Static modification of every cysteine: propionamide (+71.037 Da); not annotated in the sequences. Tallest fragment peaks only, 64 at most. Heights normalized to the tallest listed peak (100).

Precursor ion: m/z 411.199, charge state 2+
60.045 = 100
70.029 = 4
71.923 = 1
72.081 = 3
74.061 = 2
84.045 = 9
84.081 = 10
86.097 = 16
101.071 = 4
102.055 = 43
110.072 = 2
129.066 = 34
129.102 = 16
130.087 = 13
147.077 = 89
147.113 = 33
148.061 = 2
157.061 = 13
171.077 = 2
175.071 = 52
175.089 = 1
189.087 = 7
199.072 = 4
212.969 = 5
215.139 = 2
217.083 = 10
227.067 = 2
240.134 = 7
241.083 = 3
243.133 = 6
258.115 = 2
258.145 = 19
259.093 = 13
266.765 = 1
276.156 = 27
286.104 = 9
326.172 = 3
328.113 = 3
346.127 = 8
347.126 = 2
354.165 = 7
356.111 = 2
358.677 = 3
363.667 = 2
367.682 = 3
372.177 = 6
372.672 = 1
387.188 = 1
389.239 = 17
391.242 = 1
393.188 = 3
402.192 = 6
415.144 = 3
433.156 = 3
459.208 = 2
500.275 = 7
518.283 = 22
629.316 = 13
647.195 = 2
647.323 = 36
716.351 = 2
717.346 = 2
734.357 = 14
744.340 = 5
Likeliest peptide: SSEEIEK, high
Intensity explained: 87% | Source protein: Glycerol kinase (GK, Q0IID9) | Observed mass: 820.383 Da | Order taken from the database: none
Labelled peaks: a1 (60.045) | a2 (147.077) | b2 (175.071) | immonium E (102.055) | y5 (647.323) | y1 (147.113) | y2 (276.156) | y4 (518.283) | y2-H2O (258.145) | y3 (389.239) | immonium L/I (86.097) | y1-H2O (129.102) | y6 (734.357) | y1-NH3 (130.087) | y5-H2O (629.316) | b2-H2O (157.061) | internal EE (259.093) | internal SE (217.083) | immonium K-NH3 (84.081) | immonium E-H2O (84.045) | b3-H2O (286.104) | internal SEE (346.127) | internal SE-CO (189.087) | y4-H2O (500.275) | internal EEI-H2O (354.165) | internal EEI (372.177) | internal EI (243.133) | precursor-H2O++ (402.192) | internal SE-H2O (199.072) | internal EE-H2O (241.083) | y6++ (367.682) | b4-H2O (415.144) | y6-H2O++ (358.677) | b4 (433.156) | internal SEE-H2O (328.113) | internal EI-CO (215.139) | y6-H2O (716.351) | internal SEEI (459.208)

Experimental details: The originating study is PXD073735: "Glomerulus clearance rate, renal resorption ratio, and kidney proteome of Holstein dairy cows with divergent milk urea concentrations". organism=Bos taurus. Recorded for this sample: strain: German Holstein; material: kidney cortex and medulla; medium: total mixed ration, 15% crude protein. Protease used: trypsin. The experiment used Q Exactive HF as its mass spectrometer.